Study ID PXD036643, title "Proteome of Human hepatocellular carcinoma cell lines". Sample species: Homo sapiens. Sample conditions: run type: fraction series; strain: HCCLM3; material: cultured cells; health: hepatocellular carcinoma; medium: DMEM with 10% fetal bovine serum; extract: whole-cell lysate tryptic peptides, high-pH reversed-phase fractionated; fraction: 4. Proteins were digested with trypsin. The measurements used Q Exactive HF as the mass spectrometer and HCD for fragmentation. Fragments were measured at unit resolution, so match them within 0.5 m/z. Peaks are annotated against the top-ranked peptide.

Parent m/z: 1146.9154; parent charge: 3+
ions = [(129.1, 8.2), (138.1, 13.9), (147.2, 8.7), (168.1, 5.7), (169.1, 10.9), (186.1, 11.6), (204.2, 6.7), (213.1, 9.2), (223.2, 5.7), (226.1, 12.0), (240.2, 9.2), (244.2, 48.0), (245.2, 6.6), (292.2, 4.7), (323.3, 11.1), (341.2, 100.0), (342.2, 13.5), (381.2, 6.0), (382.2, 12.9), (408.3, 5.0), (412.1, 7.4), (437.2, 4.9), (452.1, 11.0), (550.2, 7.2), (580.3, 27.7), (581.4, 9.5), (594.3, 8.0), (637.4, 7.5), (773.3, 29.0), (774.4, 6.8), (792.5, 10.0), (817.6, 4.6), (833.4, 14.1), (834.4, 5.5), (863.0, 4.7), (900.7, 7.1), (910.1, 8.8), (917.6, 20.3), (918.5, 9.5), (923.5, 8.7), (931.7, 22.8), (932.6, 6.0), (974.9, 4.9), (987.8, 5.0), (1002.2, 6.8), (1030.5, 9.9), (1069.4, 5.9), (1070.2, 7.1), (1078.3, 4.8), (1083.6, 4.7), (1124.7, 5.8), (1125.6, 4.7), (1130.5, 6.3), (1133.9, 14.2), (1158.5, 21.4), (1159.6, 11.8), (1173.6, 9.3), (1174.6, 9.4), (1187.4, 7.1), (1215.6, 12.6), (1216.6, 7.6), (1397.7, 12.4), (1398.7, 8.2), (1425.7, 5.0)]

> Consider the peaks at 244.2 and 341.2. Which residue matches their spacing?
For a gap of 97.0, the match is proline (P), with residue mass 97.1.

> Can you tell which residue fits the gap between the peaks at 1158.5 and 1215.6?
It works out to 57.1, which fits glycine (G) (residue mass 57.0).

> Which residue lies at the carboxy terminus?
Lysine [K].

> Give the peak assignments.
y1 147.2, y2 244.2, y3 341.2, y4 412.1, y6 580.3, y8 792.5, y12 1173.6, b7 773.3, b10 1030.5, b11 1158.5, b12 1215.6, b14 1425.7, b17++ 863.0, b18++ 931.7, b20++ 1069.4, b21++ 1133.9, y1-H2O 129.1, y2-H2O 226.1, y3-H2O 323.3, b3-H2O 240.2, b21-H2O++ 1124.7, a14 1397.7, y6 isotope 581.4, b11 isotope 1159.6, b12 isotope 1216.6

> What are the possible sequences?
GSIDREDGSLQGPIGNQHIYQPVGKPDPAAPPK [0.99]

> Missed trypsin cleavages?
Missed after R5; count 1.